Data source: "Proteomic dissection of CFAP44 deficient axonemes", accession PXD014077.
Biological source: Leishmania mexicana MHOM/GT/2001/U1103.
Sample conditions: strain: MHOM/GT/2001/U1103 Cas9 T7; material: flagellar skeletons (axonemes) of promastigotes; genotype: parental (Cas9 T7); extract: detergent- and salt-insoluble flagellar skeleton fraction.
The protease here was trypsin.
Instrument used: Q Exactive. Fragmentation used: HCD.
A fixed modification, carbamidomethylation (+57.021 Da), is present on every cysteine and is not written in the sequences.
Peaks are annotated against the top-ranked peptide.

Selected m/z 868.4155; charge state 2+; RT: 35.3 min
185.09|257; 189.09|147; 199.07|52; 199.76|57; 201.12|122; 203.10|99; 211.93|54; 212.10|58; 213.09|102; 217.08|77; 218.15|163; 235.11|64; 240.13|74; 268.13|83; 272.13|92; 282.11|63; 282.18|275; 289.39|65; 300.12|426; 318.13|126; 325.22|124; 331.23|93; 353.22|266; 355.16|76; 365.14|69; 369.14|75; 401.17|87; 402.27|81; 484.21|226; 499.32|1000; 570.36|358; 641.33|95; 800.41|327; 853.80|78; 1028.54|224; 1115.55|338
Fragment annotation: 218.15: y2, 331.23: y3, 402.27: y4, 499.32: y5, 570.36: y6, 800.41: y8, 1115.55: y11, 189.09: b2, 318.13: b3, 201.12: y2-NH3, 300.12: b3-H2O, 401.17: b4-H2O, 185.09: TT-H2O internal, 199.07: SE-H2O internal, 203.10: TT internal, 217.08: SE internal, 240.13: APA internal, 282.18: PAL internal, 353.22: APAL internal
Peptide call: TSETTTSDIDDAPALAK
Probability: 99%
Modifications: none; Calculated mass: 1734.8160 Da; Share of listed intensity explained: 73%; Species: Leishmania mexicana; Order not fixed by the main ion series: T1-S2, S7-I9, A16-K17